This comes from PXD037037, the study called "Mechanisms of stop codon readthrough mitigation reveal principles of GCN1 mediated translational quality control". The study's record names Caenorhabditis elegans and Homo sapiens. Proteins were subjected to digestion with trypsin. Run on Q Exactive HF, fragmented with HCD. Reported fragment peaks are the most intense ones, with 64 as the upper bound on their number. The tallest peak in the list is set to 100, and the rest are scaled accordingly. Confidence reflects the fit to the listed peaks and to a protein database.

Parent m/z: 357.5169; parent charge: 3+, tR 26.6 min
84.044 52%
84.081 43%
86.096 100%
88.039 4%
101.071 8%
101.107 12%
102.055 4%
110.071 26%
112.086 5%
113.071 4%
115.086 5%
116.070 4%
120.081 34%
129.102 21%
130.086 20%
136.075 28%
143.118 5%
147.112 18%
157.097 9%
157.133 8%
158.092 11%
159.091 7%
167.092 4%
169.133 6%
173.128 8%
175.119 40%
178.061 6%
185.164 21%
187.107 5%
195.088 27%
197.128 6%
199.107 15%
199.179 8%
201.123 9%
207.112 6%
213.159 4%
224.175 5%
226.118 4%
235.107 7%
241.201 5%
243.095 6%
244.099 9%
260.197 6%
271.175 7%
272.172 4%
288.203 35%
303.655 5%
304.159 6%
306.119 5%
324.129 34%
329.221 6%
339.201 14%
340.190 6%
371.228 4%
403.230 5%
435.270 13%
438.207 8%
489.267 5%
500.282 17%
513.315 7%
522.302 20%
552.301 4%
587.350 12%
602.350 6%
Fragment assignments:
84.044	imm(E-H2O)
86.096	imm(L/I)
101.071	imm(Q)
102.055	imm(E)
110.071	imm(H)
112.086	imm(R-NH3)
120.081	imm(F)
158.092	y1-NH3
167.092	a2
175.119	y1
195.088	b2
207.112	int(SF-CO)
226.118	int(PQ)
235.107	int(SF)
271.175	y2-NH3
288.203	y2
306.119	b3-H2O
324.129	b3
435.270	y3
522.302	y4
Assignment: GHEPQSFIR
Probability: 99%
Bond coverage: 6 of 8 | Protein's organism: Homo sapiens